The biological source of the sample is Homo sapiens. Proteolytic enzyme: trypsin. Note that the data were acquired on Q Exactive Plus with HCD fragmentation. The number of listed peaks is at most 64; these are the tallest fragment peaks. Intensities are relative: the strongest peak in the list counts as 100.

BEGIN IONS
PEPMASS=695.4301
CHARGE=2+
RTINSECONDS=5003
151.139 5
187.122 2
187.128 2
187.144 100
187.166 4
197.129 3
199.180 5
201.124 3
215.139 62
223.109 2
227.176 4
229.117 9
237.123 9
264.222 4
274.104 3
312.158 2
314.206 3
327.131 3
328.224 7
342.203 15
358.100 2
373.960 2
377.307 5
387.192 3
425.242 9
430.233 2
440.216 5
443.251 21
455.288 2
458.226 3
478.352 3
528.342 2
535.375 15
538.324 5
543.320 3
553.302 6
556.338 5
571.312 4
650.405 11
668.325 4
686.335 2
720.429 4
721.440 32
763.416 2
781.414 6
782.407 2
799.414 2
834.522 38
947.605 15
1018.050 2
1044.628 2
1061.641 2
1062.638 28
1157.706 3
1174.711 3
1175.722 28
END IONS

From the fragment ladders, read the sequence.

With a charge of 2+, the precursor at m/z 695.4301 amounts to 1388.846 Da as a neutral molecule.

y ladder, starting at 19.018 for water plus a proton, read from the C-terminus:
y1 151.139: +132.121 = K(+4.03)
y2 264.222: +113.083 = L/I
y3 377.307: +113.085 = L/I
y4 478.352: +101.045 = T
y5 535.375: +57.023 = G
y6 650.405: +115.030 = D
y7 721.440: +71.035 = A
y8 834.522: +113.082 = L/I
y9 947.605: +113.083 = L/I
y10 1062.638: +115.033 = D
y11 1175.722: +113.084 = L/I
From the last y ion up to MH+: 214.13 = a gap, perhaps L/I + T

The b series goes from the N-terminus, and its starting value is a proton (1.007):
b2 215.139: +214.132 = a gap, perhaps L/I + T
b3 328.224: +113.085 = L/I
b4 443.251: +115.027 = D
b5 556.338: +113.087 = L/I

What the steps support is [214.132 Da]LDLLADGTLLK[Label:2H(4)]; they leave the rest open. Leu and Ile weigh the same, so both are written L.

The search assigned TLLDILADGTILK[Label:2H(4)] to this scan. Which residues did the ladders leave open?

Gap 214.132 -> TL (214.132)
The peptide's calculated mass is 1388.843 Da.

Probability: 0.99
What each peak is: y1 (151.14), a2 (187.14), b2-H2O (197.13), internal LL-CO (199.18), internal LD-CO (201.12), b2 (215.14), internal LL (227.18), internal LD (229.12), y2 (264.22), internal DGT (274.10), b3 (328.22), internal LLD (342.20), y3 (377.31), b4-H2O (425.24), b4 (443.25), internal LLDI (455.29), y4 (478.35), a5 (528.34), y5 (535.38), b5-H2O (538.32), b5 (556.34), y6 (650.41), y7 (721.44), y8 (834.52), y9 (947.61), y10-H2O (1044.63), y10 (1062.64), y11-H2O (1157.71), y11 (1175.72)